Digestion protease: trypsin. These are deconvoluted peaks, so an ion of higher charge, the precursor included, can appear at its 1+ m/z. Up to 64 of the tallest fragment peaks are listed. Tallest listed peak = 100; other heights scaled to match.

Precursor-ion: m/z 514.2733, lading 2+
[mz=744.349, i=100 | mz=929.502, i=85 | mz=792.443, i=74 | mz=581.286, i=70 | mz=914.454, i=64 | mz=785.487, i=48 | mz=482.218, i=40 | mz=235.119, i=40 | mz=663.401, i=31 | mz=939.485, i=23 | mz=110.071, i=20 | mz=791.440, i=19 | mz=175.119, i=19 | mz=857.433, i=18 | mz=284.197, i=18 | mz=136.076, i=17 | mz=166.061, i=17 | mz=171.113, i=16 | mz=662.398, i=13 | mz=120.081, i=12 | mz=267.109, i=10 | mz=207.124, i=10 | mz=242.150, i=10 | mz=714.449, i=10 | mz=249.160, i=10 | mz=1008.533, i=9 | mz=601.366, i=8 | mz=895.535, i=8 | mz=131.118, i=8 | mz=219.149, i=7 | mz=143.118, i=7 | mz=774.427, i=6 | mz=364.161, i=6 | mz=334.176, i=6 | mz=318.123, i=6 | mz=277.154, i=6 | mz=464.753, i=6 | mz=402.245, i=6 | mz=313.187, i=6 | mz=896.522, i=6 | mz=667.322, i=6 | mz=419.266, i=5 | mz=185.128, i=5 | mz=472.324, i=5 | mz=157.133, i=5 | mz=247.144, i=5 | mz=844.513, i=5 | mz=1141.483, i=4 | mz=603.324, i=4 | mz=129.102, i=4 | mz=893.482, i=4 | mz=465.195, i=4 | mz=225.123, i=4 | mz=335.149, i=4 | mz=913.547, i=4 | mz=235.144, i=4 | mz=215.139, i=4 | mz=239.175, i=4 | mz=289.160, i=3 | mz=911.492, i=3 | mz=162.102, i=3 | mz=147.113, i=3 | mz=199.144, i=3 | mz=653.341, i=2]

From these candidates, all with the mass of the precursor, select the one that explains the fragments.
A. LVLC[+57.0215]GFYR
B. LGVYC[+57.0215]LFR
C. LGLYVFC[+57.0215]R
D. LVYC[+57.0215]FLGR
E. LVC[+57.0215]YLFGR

Select C (LGLYVFC[+57.0215]R). Match counts for b and y ions: 2 for A, 4 for B, 9 for C, 2 for D and 2 for E.

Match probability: 99%
Annotated peaks:
120.081	immonium F
136.076	immonium Y
143.118	a2
171.113	b2
175.119	y1
219.149	VF-CO internal
247.144	VF internal
249.160	LY-CO internal
277.154	LY internal
284.197	b3
318.123	y2-NH3
334.176	GLY internal
335.149	y2
364.161	y5-NH3++
465.195	y3-NH3
482.218	y3
581.286	y4
744.349	y5
857.433	y6
914.454	y7